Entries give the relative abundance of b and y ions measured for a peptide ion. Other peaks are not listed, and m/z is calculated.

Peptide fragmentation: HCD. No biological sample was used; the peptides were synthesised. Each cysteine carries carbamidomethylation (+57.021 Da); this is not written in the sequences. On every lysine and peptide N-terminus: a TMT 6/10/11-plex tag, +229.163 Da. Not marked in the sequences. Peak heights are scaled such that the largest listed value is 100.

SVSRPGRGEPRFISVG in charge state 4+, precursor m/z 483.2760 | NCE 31
330.206	40	b4++
385.886	100	b9+++
585.999	20	b14+++
636.346	60	y12++
775.446	40	y7

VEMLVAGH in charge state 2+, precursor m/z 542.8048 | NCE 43
156.077	92	y1
213.098	31	y2
284.135	9	y3
329.239	15	b1
383.204	2	y4
458.281	69	b2
589.322	100	b3
702.406	72	b4
801.474	24	b5
872.511	7	b6
929.533	3	b7

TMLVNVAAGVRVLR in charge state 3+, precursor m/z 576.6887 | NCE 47
175.119	65	y1
288.203	8	y2
321.724	1	y5++
331.218	40	b1
350.235	3	y6++
385.753	3	y7++
387.271	12	y3
421.272	3	y8++
462.258	87	b2
470.806	2	y9++
527.828	3	y10++
543.373	5	y4
575.342	100	b3
577.362	11	y11++
633.904	3	y12++
671.397	2	b11++
674.411	41	b4
699.462	4	y6
770.500	3	y7
777.474	1	b13++
788.454	34	b5
841.537	5	y8
887.522	3	b6
940.605	1	y9
958.559	1	b7
1054.648	3	y10
1153.716	1	y11

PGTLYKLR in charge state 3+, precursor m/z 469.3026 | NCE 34
175.119	77	y1
288.203	4	y2
384.244	4	b2
404.766	5	y4++
461.308	5	y5++
485.292	29	b3
511.832	3	y6++
540.342	11	y7++
559.852	100	b6++
598.376	21	b4
616.394	74	b7++
761.440	3	b5
808.524	2	y4
921.608	2	y5